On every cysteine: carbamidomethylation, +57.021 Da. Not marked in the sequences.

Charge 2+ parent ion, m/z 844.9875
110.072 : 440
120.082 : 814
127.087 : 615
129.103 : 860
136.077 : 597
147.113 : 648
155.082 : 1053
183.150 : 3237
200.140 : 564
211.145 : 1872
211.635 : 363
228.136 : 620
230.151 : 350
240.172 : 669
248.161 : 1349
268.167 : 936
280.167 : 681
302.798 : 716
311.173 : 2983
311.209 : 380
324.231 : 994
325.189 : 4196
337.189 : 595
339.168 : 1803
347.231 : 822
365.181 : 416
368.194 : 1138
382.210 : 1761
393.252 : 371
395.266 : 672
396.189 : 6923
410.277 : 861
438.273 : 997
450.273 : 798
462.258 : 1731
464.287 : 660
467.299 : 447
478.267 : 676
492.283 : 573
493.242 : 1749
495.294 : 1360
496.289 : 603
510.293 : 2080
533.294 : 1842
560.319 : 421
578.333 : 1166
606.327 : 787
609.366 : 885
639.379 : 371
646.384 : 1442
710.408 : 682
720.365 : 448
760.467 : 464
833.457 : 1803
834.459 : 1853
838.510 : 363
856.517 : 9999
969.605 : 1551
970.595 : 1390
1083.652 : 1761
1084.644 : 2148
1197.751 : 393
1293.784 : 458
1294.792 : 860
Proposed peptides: {"(-18.01)-EGGLGPLNIPLLADVTK": "75%"}
Precursor neutral mass: 1687.960 Da
Ions assigned:
110.072 : 440 ?
120.082 : 814 ?
127.087 : 615 int GP-CO
129.103 : 860 y1-H2O
136.077 : 597 ?
147.113 : 648 y1
155.082 : 1053 int GP
183.150 : 3237 int PL-CO
200.140 : 564 int LN-CO
211.145 : 1872 int PL
211.635 : 363 ?
228.136 : 620 int LN
230.151 : 350 y2-H2O
240.172 : 669 ?
248.161 : 1349 y2
268.167 : 936 int LGP
280.167 : 681 ?
302.798 : 716 ?
311.173 : 2983 a4
311.209 : 380 ?
324.231 : 994 int IPL
325.189 : 4196 int PLN
337.189 : 595 ?
339.168 : 1803 b4
347.231 : 822 y3
365.181 : 416 ?
368.194 : 1138 a5
382.210 : 1761 int GPLN
393.252 : 371 ?
395.266 : 672 int PLLA
396.189 : 6923 b5
410.277 : 861 ?
438.273 : 997 int PLNI
450.273 : 798 ?
462.258 : 1731 y4
464.287 : 660 ?
467.299 : 447 ?
478.267 : 676 ?
492.283 : 573 ?
493.242 : 1749 b6
495.294 : 1360 ?
496.289 : 603 ?
510.293 : 2080 int PLLAD
533.294 : 1842 y5
560.319 : 421 ?
578.333 : 1166 a7
606.327 : 787 b7
609.366 : 885 int PLLADV
639.379 : 371 ?
646.384 : 1442 y6
710.408 : 682 ?
720.365 : 448 b8
760.467 : 464 ?
833.457 : 1803 b9
834.459 : 1853 b9+i
838.510 : 363 y8-H2O
856.517 : 9999 y8
969.605 : 1551 y9
970.595 : 1390 ?
1083.652 : 1761 y10
1084.644 : 2148 ?
1197.751 : 393 ?
1293.784 : 458 y12
1294.792 : 860 ?

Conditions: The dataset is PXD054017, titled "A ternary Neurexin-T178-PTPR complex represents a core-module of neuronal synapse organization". The study covers Mus musculus and Rattus norvegicus. Cleavage enzyme: trypsin. Acquired with HCD fragmentation.